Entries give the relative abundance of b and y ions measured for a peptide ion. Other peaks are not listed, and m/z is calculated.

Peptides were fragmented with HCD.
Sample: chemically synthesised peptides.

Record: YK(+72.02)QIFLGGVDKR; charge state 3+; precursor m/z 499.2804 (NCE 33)
1) m=1132.6473 h=1 y_10
2) m=1004.5887 h=5 y_9
3) m=891.5047 h=20 y_8
4) m=752.3978 h=10 b_5
5) m=744.4363 h=36 y_7
6) m=666.8853 h=3 y_11^2
7) m=631.3522 h=100 y_6
8) m=605.3293 h=31 b_4
9) m=574.3307 h=15 y_5
10) m=566.8273 h=2 y_10^2
11) m=517.3093 h=3 y_4
12) m=502.7980 h=1 y_9^2
13) m=492.2453 h=43 b_3
14) m=446.2560 h=4 y_8^2
15) m=433.2445 h=1 b_6^2
16) m=418.2408 h=11 y_3
17) m=376.7025 h=1 b_5^2
18) m=372.7218 h=7 y_7^2
19) m=364.1867 h=28 b_2
20) m=316.1797 h=18 y_6^2
21) m=303.2139 h=63 y_2
22) m=287.6690 h=7 y_5^2
23) m=259.1583 h=2 y_4^2
24) m=175.1190 h=19 y_1
25) m=152.1106 h=1 y_2^2

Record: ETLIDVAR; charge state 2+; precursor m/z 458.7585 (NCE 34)
1) m=787.4672 h=3 y_7
2) m=686.4196 h=32 y_6
3) m=573.3355 h=62 y_5
4) m=460.2514 h=100 y_4
5) m=345.2245 h=43 y_3
6) m=344.1816 h=1 b_3
7) m=287.1714 h=1 y_5^2
8) m=246.1561 h=10 y_2
9) m=231.0975 h=7 b_2
10) m=175.1190 h=28 y_1

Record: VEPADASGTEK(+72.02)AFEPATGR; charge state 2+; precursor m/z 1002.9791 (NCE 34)
1) m=1776.8398 h=12 y_17
2) m=1493.7230 h=14 y_14
3) m=1422.6859 h=46 y_13
4) m=1335.6539 h=46 y_12
5) m=1278.6324 h=23 y_11
6) m=1177.5848 h=19 y_10
7) m=1048.5422 h=23 y_9
8) m=888.9236 h=15 y_17^2
9) m=848.4261 h=46 y_8
10) m=777.3890 h=19 y_7
11) m=630.3206 h=12 y_6
12) m=501.2780 h=100 y_5
13) m=229.1183 h=18 b_2
14) m=175.1190 h=40 y_1

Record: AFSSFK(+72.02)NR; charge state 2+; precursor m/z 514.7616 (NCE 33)
1) m=957.4789 h=3 y_7
2) m=810.4105 h=100 y_6
3) m=723.3784 h=30 y_5
4) m=636.3464 h=22 y_4
5) m=489.2780 h=18 y_3
6) m=405.7089 h=1 y_6^2
7) m=393.1768 h=1 b_4
8) m=362.1928 h=2 y_5^2
9) m=318.6768 h=5 y_4^2
10) m=306.1448 h=3 b_3
11) m=289.1619 h=8 y_2
12) m=219.1128 h=18 b_2
13) m=175.1190 h=9 y_1

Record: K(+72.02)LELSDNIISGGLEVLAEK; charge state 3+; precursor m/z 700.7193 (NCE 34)
1) m=1544.8167 h=15 y_15
2) m=1115.6306 h=32 y_11
3) m=1002.5466 h=100 y_10
4) m=985.5201 h=35 b_8
5) m=915.5146 h=49 y_9
6) m=872.4360 h=69 b_7
7) m=758.3931 h=14 b_6
8) m=688.3876 h=17 y_6
9) m=559.3450 h=29 y_5
10) m=556.3341 h=26 b_4
11) m=460.2766 h=36 y_4
12) m=443.2500 h=48 b_3
13) m=347.1925 h=30 y_3
14) m=314.2074 h=35 b_2
15) m=147.1128 h=33 y_1

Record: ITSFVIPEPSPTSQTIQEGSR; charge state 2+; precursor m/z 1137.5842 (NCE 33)
1) m=1726.8606 h=9 y_16
2) m=1613.7766 h=100 y_15
3) m=1516.7238 h=4 y_14
4) m=1387.6812 h=42 y_13
5) m=1290.6284 h=3 y_12
6) m=1203.5964 h=14 y_11
7) m=1005.4960 h=3 y_9
8) m=863.9340 h=2 y_16^2
9) m=807.3919 h=6 y_15^2
10) m=790.4053 h=4 y_7
11) m=694.3442 h=10 y_13^2
12) m=689.3577 h=3 y_6
13) m=602.3018 h=12 y_11^2
14) m=576.2736 h=5 y_5
15) m=548.3079 h=21 b_5
16) m=449.2395 h=10 b_4
17) m=448.2150 h=2 y_4
18) m=319.1725 h=7 y_3
19) m=302.1711 h=4 b_3
20) m=215.1390 h=7 b_2
21) m=175.1190 h=4 y_1

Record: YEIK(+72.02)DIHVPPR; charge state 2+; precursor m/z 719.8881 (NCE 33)
1) m=1167.6045 h=49 b_9
2) m=1146.6630 h=17 y_9
3) m=1070.5516 h=8 b_8
4) m=1033.5789 h=26 y_8
5) m=971.4833 h=21 b_7
6) m=833.4628 h=29 y_7
7) m=721.3403 h=7 b_5
8) m=718.4359 h=20 y_6
9) m=605.3518 h=19 y_5
10) m=584.3058 h=8 b_9^2
11) m=573.8351 h=11 y_9^2
12) m=517.2931 h=5 y_8^2
13) m=468.2929 h=12 y_4
14) m=369.2245 h=100 y_3
15) m=293.1132 h=41 b_2
16) m=272.1717 h=12 y_2
17) m=175.1190 h=70 y_1

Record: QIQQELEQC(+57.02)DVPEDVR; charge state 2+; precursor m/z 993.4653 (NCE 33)
1) m=1488.6635 h=5 y_12
2) m=1359.6208 h=10 y_11
3) m=1246.5369 h=17 y_10
4) m=1117.4943 h=13 y_9
5) m=989.4357 h=13 y_8
6) m=829.4050 h=8 y_7
7) m=714.3781 h=15 y_6
8) m=615.3097 h=100 y_5
9) m=518.2569 h=3 y_4
10) m=389.2143 h=6 y_3
11) m=370.2085 h=6 b_3
12) m=274.1874 h=47 y_2
13) m=175.1190 h=16 y_1

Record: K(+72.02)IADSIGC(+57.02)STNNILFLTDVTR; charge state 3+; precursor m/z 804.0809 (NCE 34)
1) m=1191.6732 h=5 y_10
2) m=1077.6302 h=12 y_9
3) m=964.5462 h=100 y_8
4) m=955.9857 h=5 y_17^2
5) m=851.4622 h=75 y_7
6) m=757.4091 h=5 b_7
7) m=704.3937 h=36 y_6
8) m=700.3876 h=6 b_6
9) m=591.3097 h=27 y_5
10) m=587.3035 h=12 b_5
11) m=500.2715 h=12 b_4
12) m=490.2620 h=15 y_4
13) m=385.2445 h=7 b_3
14) m=375.2350 h=17 y_3
15) m=314.2074 h=34 b_2
16) m=175.1190 h=29 y_1

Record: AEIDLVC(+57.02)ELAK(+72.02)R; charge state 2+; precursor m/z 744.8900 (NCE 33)
1) m=848.4294 h=3 y_6
2) m=688.3988 h=32 y_5
3) m=644.8501 h=2 y_10^2
4) m=641.3505 h=2 b_6
5) m=559.3562 h=33 y_4
6) m=542.2820 h=14 b_5
7) m=446.2722 h=35 y_3
8) m=429.1980 h=58 b_4
9) m=375.2350 h=22 y_2
10) m=314.1711 h=14 b_3
11) m=201.0870 h=100 b_2
12) m=175.1190 h=47 y_1

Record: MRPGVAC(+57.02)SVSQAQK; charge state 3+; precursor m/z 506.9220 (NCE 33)
1) m=1244.5874 h=1 b_12
2) m=1173.5503 h=1 b_11
3) m=1134.5571 h=1 y_11
4) m=1077.5358 h=1 y_10
5) m=1045.4917 h=1 b_10
6) m=978.4673 h=4 y_9
7) m=958.4597 h=4 b_9
8) m=907.4302 h=13 y_8
9) m=859.3913 h=20 b_8
10) m=772.3593 h=13 b_7
11) m=747.3995 h=53 y_7
12) m=694.3592 h=1 y_13^2
13) m=660.3675 h=30 y_6
14) m=622.7974 h=1 b_12^2
15) m=616.3086 h=1 y_12^2
16) m=612.3286 h=68 b_6
17) m=587.2788 h=1 b_11^2
18) m=561.2991 h=100 y_5
19) m=541.2915 h=61 b_5
20) m=523.2495 h=1 b_10^2
21) m=479.7335 h=2 b_9^2
22) m=474.2671 h=10 y_4
23) m=454.2187 h=3 y_8^2
24) m=442.2231 h=16 b_4
25) m=430.1993 h=6 b_8^2
26) m=386.6833 h=10 b_7^2
27) m=385.2016 h=3 b_3
28) m=374.2034 h=1 y_7^2
29) m=346.2085 h=26 y_3
30) m=330.6874 h=1 y_6^2
31) m=306.6679 h=22 b_6^2
32) m=288.1489 h=21 b_2
33) m=281.1532 h=1 y_5^2
34) m=275.1714 h=12 y_2
35) m=271.1494 h=4 b_5^2
36) m=237.6372 h=1 y_4^2
37) m=221.6152 h=1 b_4^2
38) m=147.1128 h=10 y_1

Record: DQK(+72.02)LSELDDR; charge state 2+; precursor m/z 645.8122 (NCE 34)
1) m=1047.5317 h=76 y_8
2) m=847.4156 h=86 y_7
3) m=734.3315 h=100 y_6
4) m=647.2995 h=13 y_5
5) m=518.2569 h=17 y_4
6) m=444.2089 h=49 b_3
7) m=405.1729 h=13 y_3
8) m=290.1459 h=42 y_2
9) m=244.0928 h=55 b_2
10) m=175.1190 h=100 y_1

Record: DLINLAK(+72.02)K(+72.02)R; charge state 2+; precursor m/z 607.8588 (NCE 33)
1) m=986.5993 h=22 y_7
2) m=873.5153 h=100 y_6
3) m=759.4723 h=33 y_5
4) m=646.3882 h=69 y_4
5) m=575.3511 h=25 y_3
6) m=569.3293 h=5 b_5
7) m=456.2453 h=7 b_4
8) m=437.2613 h=1 y_6^2
9) m=380.2398 h=2 y_5^2
10) m=375.2350 h=11 y_2
11) m=342.2024 h=9 b_3
12) m=229.1183 h=42 b_2
13) m=175.1190 h=14 y_1